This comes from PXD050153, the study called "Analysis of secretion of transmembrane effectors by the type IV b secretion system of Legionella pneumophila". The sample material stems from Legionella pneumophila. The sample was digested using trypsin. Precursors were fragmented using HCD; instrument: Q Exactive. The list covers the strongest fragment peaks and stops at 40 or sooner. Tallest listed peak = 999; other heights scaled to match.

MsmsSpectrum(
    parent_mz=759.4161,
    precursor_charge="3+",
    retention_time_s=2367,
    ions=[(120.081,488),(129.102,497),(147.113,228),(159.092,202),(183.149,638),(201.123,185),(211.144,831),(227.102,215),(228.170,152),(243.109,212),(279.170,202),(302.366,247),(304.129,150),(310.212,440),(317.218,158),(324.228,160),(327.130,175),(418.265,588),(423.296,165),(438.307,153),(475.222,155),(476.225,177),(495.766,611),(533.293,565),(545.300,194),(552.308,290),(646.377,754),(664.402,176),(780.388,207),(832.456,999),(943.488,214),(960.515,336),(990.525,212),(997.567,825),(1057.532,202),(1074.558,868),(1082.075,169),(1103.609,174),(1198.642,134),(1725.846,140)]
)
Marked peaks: 147.113 (y1), 317.218 (y3), 418.265 (y4), 533.293 (y5), 646.377 (y6), 832.456 (y7), 960.515 (y8), 1074.558 (y9), 1725.846 (y15), 1082.075 (y19^2+), 211.144 (b2), 324.228 (b3), 423.296 (b4), 1103.609 (b10), 552.308 (b10^2+), 129.102 (y1-H2O), 201.123 (y4-NH3^2+), 943.488 (y8-NH3), 1057.532 (y9-NH3), 183.149 (a2), 227.102 (int. PE), 228.170 (int. VK), 243.109 (int. NQ), 310.212 (int. PLV), 327.130 (int. PND), 438.307 (int. PLVK), 664.402 (int. PLVKPE), 159.092 (Imm-W)
Ranked matches:
  IPLVKPEPNDVNQWIDTGLK (very strong, 99%)
Mods: none
Formula: C104H166N26O31
Monoisotopic mass: 2275.2212 Da
Cleavages seen: 14 of 19
Order not fixed by the main ion series: P6-D10, G18-L19